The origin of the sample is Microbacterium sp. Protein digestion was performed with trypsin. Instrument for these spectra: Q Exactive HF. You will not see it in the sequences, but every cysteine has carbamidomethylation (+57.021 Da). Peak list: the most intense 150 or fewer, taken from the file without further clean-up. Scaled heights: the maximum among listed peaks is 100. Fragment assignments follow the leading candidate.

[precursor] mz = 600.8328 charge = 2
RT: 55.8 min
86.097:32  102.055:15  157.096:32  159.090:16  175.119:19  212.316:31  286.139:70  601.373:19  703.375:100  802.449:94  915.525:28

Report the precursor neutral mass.
Applying (m/z − 1.00728) × 2 yields 1199.651 Da.

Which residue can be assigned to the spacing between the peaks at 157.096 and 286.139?
A gap of 129.043 fits glutamate (E), residue mass 129.043.

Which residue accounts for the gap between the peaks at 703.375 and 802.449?
Observed 99.074, residue mass 99.068, matched to valine (V).

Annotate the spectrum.
L/I immonium (86.10), E immonium (102.06), b2 (157.10), y1 (175.12), b3 (286.14), y6 (703.38), y7 (802.45), y8 (915.53)

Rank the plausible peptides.
VGEIVTENALR (confidence 99%)